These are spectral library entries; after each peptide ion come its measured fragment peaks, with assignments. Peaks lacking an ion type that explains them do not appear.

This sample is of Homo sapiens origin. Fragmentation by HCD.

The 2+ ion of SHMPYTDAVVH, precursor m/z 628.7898
110.0714	22	imm(H)
136.0757	4	imm(Y)
156.0766	39	y1
197.1032	8	a2
207.0873	4	b2-H2O
225.0979	100	b2
233.1283	4	int. PY-CO
237.1346	3	y2-H2O
255.1445	12	y2
261.1232	4	int. PY
338.1266	10	b3-H2O
354.2130	4	y3
356.1383	48	b3
362.1690	5	int. PYT
392.1665	55	int. MPY
425.2483	3	y4
477.1974	8	int. PYTD
548.2332	15	int. PYTDA
647.3033	21	int. PYTDAV
901.4401	24	y8
1002.4393	5	b9
1032.4830	8	y9
Conf.: high

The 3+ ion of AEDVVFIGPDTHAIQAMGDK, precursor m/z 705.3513
110.0726	20	imm(H)
120.0819	15	imm(F)
129.1030	9	y1-H2O
130.0872	6	y1-NH3
147.1139	8	y1
155.0824	6	int. GP
171.1506	6	int. VV-CO
173.0938	23	a2
187.1095	12	int. DV-CO
199.1456	5	int. VV
201.0886	24	b2
215.1045	10	int. DV
219.1510	6	int. VF-CO
233.1666	12	int. FI-CO
245.0789	7	int. ED
247.1471	11	int. VF
261.1618	5	int. FI
314.1749	12	int. DVV
316.1166	70	b3
319.1628	12	y3
387.1911	25	a4
415.1842	28	b4
450.2035	9	y4
461.2426	6	int. DVVF
486.2573	8	a5
514.2560	8	b5
521.2446	11	y5
536.2689	11	y10++
642.3119	30	y12++
649.3009	9	y6
661.8140	8	y13-H2O++
670.8225	100	y13++
727.3660	45	y14++
762.3958	12	y7
800.9011	49	y15++
833.4252	21	y8
850.4335	31	y16++
957.4795	6	y18++
970.4919	13	y9
1071.5278	8	y10
1283.6194	16	y12
1340.6467	20	y13
Conf.: high

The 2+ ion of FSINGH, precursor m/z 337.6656
110.0714	12	imm(H)
120.0807	100	imm(F)
156.0765	34	y1
173.1281	28	int. SI-CO
195.0870	5	y2-H2O
201.1232	5	int. SI
207.1124	22	a2
213.0979	22	y2
235.1064	5	b2
309.1290	2	y3-H2O
310.1142	13	y3-NH3
327.1396	17	y3
422.2141	2	y4-H2O
423.1988	5	y4-NH3
440.2251	8	y4
510.2283	6	y5-NH3
527.2547	18	y5
Conf.: high